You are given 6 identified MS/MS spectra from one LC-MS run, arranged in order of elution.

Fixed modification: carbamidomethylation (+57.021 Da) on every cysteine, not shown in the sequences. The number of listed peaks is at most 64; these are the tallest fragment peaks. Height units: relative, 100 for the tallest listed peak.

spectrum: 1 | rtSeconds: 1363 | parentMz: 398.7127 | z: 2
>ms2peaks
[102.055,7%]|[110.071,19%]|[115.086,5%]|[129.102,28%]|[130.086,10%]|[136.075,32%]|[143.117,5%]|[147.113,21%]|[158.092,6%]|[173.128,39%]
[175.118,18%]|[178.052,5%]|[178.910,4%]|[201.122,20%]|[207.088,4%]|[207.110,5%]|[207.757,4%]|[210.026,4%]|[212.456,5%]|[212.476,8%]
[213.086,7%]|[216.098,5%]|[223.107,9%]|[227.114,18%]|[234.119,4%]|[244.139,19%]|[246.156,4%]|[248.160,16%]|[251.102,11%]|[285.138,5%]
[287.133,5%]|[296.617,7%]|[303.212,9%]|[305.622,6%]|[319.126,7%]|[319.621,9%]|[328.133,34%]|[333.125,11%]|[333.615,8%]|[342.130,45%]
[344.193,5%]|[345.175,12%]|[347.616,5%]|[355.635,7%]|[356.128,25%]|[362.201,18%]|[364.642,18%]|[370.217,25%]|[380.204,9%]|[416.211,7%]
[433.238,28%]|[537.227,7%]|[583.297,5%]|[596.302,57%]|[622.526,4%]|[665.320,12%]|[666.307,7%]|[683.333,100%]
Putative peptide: ISYANTK (confidence 0.99)
Share of listed intensity explained: 53%
Bonds covered: 6 of 6
Protein's organism: Mus musculus
Peaks accounted for: 129.102 -> y1-H2O | 130.086 -> y1-NH3 | 136.075 -> imm Y | 147.113 -> y1 | 173.128 -> a2 | 201.122 -> b2 | 216.098 -> int(NT) | 223.107 -> int(SY-CO) | 248.160 -> y2 | 251.102 -> int(SY) | 287.133 -> int(ANT) | 344.193 -> y3-H2O | 345.175 -> y3-NH3 | 362.201 -> y3 | 416.211 -> y4-NH3 | 433.238 -> y4 | 596.302 -> y5 | 665.320 -> y6-H2O | 666.307 -> y6-NH3 | 683.333 -> y6

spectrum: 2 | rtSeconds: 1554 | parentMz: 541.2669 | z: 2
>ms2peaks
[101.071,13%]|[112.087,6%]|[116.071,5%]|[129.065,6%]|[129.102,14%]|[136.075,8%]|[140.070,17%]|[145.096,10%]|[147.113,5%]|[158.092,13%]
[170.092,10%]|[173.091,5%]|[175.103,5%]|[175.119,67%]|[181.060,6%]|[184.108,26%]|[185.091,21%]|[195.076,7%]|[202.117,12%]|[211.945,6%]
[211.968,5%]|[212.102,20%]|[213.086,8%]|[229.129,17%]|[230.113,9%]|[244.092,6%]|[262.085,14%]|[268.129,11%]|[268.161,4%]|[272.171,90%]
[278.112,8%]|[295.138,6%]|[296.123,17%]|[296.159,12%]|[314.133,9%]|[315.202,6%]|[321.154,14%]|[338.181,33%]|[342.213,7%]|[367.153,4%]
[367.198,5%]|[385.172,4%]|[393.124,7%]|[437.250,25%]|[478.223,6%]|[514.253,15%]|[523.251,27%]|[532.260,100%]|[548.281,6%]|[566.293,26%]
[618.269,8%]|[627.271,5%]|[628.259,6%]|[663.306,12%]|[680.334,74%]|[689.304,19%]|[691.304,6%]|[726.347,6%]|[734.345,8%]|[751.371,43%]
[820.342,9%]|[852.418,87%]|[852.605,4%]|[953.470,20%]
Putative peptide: QTTANEVYR (confidence 0.99)
Share of listed intensity explained: 60%
Bonds covered: 8 of 8
Peaks accounted for: 101.071 -> a1 | 112.087 -> imm R-NH3 | 136.075 -> imm Y | 145.096 -> int(TA-CO) | 158.092 -> y1-NH3 | 173.091 -> int(TA) | 175.119 -> y1 | 202.117 -> a2 | 212.102 -> b2-H2O | 213.086 -> b2-NH3 | 230.113 -> b2 | 244.092 -> int(NE) | 314.133 -> b3-NH3 | 321.154 -> y2-NH3 | 338.181 -> y2 | 385.172 -> b4-NH3 | 437.250 -> y3 | 532.260 -> precursor-H2O^2 | 548.281 -> y4-H2O | 566.293 -> y4 | 627.271 -> b6-H2O | 628.259 -> b6-NH3 | 663.306 -> y5-NH3 | 680.334 -> y5 | 726.347 -> b7-H2O | 734.345 -> y6-NH3 | 751.371 -> y6 | 852.418 -> y7 | 953.470 -> y8

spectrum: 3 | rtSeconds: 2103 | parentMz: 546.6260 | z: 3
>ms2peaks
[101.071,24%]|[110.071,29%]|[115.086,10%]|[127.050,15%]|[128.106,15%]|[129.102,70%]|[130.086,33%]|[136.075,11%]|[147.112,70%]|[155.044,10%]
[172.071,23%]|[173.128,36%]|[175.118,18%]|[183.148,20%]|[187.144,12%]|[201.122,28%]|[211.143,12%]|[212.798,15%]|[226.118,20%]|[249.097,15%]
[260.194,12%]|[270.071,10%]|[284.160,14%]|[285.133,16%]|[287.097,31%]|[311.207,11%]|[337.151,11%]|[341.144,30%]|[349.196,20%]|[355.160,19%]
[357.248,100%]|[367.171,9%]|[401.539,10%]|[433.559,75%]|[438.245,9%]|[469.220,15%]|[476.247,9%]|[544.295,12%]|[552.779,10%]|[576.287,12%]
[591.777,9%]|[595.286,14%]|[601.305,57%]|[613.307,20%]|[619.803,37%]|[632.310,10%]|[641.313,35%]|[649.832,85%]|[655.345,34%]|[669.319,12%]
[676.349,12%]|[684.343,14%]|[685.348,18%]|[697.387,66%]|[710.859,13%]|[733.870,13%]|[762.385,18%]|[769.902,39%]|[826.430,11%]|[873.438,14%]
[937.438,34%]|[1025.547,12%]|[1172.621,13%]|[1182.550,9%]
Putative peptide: VTQHFAKEPQDPLK (confidence 0.99)
Share of listed intensity explained: 56%
Bonds covered: 11 of 13
Protein's organism: Mus musculus
Peaks accounted for: 101.071 -> imm Q | 110.071 -> imm H | 129.102 -> y1-H2O | 130.086 -> y1-NH3 | 147.112 -> y1 | 173.128 -> a2 | 183.148 -> int(PL-CO) | 201.122 -> b2 | 211.143 -> int(PL) | 226.118 -> int(PQ) | 260.194 -> y2 | 285.133 -> int(HF) | 337.151 -> int(EPQ-H2O) | 341.144 -> int(PQD) | 349.196 -> y6^2 | 355.160 -> int(EPQ) | 357.248 -> y3 | 367.171 -> int(TQH) | 476.247 -> int(FAKE) | 595.286 -> b5-H2O | 613.307 -> b5 | 632.310 -> b11-H2O^2 | 641.313 -> b11^2 | 655.345 -> y11^2 | 684.343 -> b6 | 697.387 -> y6 | 710.859 -> y12-NH3^2 | 769.902 -> y13^2 | 826.430 -> y7 | 1025.547 -> y9 | 1172.621 -> y10

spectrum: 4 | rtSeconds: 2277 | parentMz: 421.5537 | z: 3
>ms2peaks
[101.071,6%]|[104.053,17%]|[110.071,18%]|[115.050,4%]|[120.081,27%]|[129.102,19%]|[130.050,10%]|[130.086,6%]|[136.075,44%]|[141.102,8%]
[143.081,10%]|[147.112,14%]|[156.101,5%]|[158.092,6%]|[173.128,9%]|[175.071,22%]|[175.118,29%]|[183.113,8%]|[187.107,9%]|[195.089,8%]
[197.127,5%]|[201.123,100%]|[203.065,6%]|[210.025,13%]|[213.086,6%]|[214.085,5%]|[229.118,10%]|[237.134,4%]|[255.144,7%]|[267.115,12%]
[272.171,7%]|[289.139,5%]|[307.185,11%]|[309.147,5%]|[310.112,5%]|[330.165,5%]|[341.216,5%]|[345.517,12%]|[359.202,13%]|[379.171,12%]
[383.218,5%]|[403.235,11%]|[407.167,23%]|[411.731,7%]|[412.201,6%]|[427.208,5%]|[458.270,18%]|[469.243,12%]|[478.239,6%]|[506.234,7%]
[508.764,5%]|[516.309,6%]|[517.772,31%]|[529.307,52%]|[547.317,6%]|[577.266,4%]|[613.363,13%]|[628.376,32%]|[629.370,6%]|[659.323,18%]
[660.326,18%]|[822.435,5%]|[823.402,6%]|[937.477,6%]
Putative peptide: DLPDGHVAVSPR (confidence 0.99)
Share of listed intensity explained: 53%
Bonds covered: 10 of 11
Protein's organism: Mus musculus
Peaks accounted for: 110.071 -> imm H | 158.092 -> y1-NH3 | 175.118 -> y1 | 187.107 -> int(VS) | 195.089 -> int(GH) | 201.123 -> a2 | 213.086 -> int(PD) | 229.118 -> b2 | 237.134 -> int(HV) | 255.144 -> y2-NH3 | 272.171 -> y2 | 310.112 -> int(DGH) | 345.517 -> y10^3 | 359.202 -> y3 | 383.218 -> y7^2 | 407.167 -> int(PDGH) | 411.731 -> y8^2 | 458.270 -> y4 | 469.243 -> y9^2 | 506.234 -> int(PDGHV) | 508.764 -> y10-H2O^2 | 517.772 -> y10^2 | 529.307 -> y5 | 577.266 -> int(PDGHVA) | 628.376 -> y6 | 629.370 -> y6 isotope | 937.477 -> y9

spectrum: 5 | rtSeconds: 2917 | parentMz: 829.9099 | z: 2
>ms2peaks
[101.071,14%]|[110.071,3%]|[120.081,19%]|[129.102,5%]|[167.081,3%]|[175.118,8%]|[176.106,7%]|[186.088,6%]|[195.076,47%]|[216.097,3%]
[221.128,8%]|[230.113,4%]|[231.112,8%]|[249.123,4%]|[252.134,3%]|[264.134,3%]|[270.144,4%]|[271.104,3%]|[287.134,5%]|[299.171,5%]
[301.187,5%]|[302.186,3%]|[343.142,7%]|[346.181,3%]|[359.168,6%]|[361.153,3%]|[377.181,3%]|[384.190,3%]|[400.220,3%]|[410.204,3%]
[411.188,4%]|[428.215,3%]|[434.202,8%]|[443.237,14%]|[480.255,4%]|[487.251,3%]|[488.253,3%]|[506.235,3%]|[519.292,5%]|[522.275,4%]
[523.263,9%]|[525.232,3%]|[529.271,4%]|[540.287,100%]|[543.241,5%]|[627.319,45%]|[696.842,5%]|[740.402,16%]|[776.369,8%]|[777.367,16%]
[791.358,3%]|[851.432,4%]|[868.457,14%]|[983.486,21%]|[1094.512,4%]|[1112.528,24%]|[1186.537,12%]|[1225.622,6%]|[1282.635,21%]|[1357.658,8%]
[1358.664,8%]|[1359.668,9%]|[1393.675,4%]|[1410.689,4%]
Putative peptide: FTQGLEDQLSPPGNR (confidence 0.99)
Share of listed intensity explained: 68%
Bonds covered: 12 of 14
Protein's organism: Mus musculus
Peaks accounted for: 101.071 -> imm Q | 120.081 -> imm F | 175.118 -> y1 | 186.088 -> int(QG) | 221.128 -> a2 | 230.113 -> int(TQ) | 231.112 -> b2-H2O | 249.123 -> b2 | 252.134 -> int(PPG) | 287.134 -> int(TQG) | 299.171 -> int(QGL) | 346.181 -> y3 | 359.168 -> b3-H2O | 377.181 -> b3 | 400.220 -> int(TQGL) | 428.215 -> int(QGLE) | 434.202 -> b4 | 443.237 -> y4 | 523.263 -> y5-NH3 | 529.271 -> b5-H2O | 540.287 -> y5 | 627.319 -> y6 | 696.842 -> y13-H2O^2 | 740.402 -> y7 | 791.358 -> b7 | 851.432 -> y8-NH3 | 868.457 -> y8 | 983.486 -> y9 | 1094.512 -> y10-H2O | 1112.528 -> y10 | 1225.622 -> y11 | 1282.635 -> y12 | 1393.675 -> y13-NH3 | 1410.689 -> y13

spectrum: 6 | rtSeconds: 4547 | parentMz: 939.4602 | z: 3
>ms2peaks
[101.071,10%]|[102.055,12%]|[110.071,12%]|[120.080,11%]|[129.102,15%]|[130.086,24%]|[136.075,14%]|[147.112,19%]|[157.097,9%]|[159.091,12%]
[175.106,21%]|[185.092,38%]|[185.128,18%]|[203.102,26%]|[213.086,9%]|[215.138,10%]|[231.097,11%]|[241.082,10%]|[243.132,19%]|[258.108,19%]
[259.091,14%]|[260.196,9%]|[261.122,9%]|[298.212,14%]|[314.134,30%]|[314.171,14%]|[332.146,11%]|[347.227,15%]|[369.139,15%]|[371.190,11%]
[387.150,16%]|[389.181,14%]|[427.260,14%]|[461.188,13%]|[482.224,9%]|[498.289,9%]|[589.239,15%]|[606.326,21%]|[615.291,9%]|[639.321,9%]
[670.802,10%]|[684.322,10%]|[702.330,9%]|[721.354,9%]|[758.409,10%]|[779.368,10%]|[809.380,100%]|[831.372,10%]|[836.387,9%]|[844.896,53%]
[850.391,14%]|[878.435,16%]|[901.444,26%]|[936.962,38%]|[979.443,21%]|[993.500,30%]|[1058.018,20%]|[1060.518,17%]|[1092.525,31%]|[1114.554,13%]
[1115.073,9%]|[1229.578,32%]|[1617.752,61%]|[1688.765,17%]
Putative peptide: TTEEQLEIALAPYQHLEEDMQSLK (confidence 0.99)
Share of listed intensity explained: 91%
Bonds covered: 19 of 23
Peaks accounted for: 101.071 -> imm Q | 102.055 -> imm E | 110.071 -> imm H | 129.102 -> y1-H2O | 130.086 -> y1-NH3 | 136.075 -> imm Y | 147.112 -> y1 | 175.106 -> a2 | 185.092 -> b2-H2O | 185.128 -> int(IA) | 203.102 -> b2 | 213.086 -> int(TE-H2O) | 215.138 -> int(LE-CO) | 231.097 -> int(TE) | 241.082 -> int(EE-H2O) | 243.132 -> int(LE) | 258.108 -> int(EQ) | 259.091 -> int(EE) | 260.196 -> y2 | 261.122 -> int(PY) | 298.212 -> int(IAL) | 314.134 -> b3-H2O | 314.171 -> int(EIA) | 332.146 -> b3 | 347.227 -> y3 | 369.139 -> int(EEQ-H2O) | 371.190 -> int(EQL) | 387.150 -> int(EEQ) | 389.181 -> int(PYQ) | 427.260 -> int(LEIA) | 461.188 -> b4 | 589.239 -> b5 | 606.326 -> y5 | 615.291 -> y10^2 | 639.321 -> int(PYQHL) | 670.802 -> y11-NH3^2 | 684.322 -> b6-H2O | 702.330 -> b6 | 721.354 -> y6 | 809.380 -> y13^2 | 831.372 -> b7 | 836.387 -> y14-NH3^2 | 844.896 -> y14^2 | 850.391 -> y7 | 901.444 -> y15^2 | 936.962 -> y16^2 | 979.443 -> y8 | 993.500 -> y17^2 | 1058.018 -> y18^2 | 1092.525 -> y9 | 1114.554 -> y19^2 | 1115.073 -> y19^2 isotope | 1229.578 -> y10 | 1617.752 -> y13 | 1688.765 -> y14

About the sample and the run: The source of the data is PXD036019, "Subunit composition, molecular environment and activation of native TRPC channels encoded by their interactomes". The study covers Mus musculus and Rattus norvegicus. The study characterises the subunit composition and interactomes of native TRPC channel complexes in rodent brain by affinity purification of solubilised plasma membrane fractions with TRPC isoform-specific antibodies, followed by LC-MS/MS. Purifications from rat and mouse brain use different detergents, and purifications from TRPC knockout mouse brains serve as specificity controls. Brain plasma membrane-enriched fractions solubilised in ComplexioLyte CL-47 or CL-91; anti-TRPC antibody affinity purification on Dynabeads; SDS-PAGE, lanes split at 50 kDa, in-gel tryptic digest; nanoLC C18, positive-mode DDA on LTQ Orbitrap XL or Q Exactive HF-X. Recorded for this sample: material: brain plasma membrane-enriched fraction; genotype: TRPC1 knockout; treatment: affinity purification with anti-TRPC1 antibodies (1A+1B); extract: solubilised in ComplexioLyte CL-91. Digestion: trypsin.